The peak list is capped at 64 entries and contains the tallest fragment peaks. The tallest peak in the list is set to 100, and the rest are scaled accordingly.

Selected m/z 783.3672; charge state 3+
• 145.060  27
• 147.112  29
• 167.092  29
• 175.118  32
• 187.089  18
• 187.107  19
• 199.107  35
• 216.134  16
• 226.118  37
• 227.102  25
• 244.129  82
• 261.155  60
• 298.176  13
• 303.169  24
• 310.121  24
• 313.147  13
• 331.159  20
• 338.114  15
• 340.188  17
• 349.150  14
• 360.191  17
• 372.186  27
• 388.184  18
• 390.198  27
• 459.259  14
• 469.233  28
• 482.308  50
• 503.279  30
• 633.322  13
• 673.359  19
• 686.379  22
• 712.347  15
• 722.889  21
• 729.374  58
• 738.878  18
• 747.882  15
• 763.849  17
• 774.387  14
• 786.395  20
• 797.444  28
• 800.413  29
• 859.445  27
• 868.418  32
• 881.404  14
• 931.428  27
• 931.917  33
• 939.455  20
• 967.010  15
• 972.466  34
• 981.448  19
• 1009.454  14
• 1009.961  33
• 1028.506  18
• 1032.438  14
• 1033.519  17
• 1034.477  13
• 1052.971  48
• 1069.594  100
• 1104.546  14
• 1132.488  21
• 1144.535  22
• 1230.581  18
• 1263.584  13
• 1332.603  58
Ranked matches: {"SGVSGVTSFH(+57.02)SIC(+57.02)GDAPEIENK": "good, 90%"}
PTMs: carbamidomethylation on H10 and carbamidomethylation on C13 | Molecular formula: C98H154N28O37S | Mass error: +2.0 ppm | Cleavages seen: 15 of 21 | Residues the ladder does not order: S1-G2, T7-F9, S11-I12, G14-D15, P17-E18
Labelled peaks:
b3+	244.13
y2+	261.16
y12+	1332.60
y6+	729.37
y19++	1052.97
b3-H2O+	226.12
int(PE-CO)	199.11
y9+	972.47
y18++ isotope	1009.96
y4+	503.28
y1+	147.11
y7+	800.41
b6-H2O+	469.23
y16++	931.43
b2+	145.06
y3+	390.20
y3-H2O+	372.19
int(PE)	227.10
y10+	1132.49
b4+	331.16
int(VS)	187.11
b5+	388.18
y3-NH3++	187.09
y13++	763.85
int(PEI)	340.19
a3+	216.13
y6-NH3+	712.35
y18++	1009.45
b4-H2O+	313.15

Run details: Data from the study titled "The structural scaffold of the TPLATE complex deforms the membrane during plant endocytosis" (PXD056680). Sample origin: Arabidopsis thaliana. The proteins underwent trypsin digestion.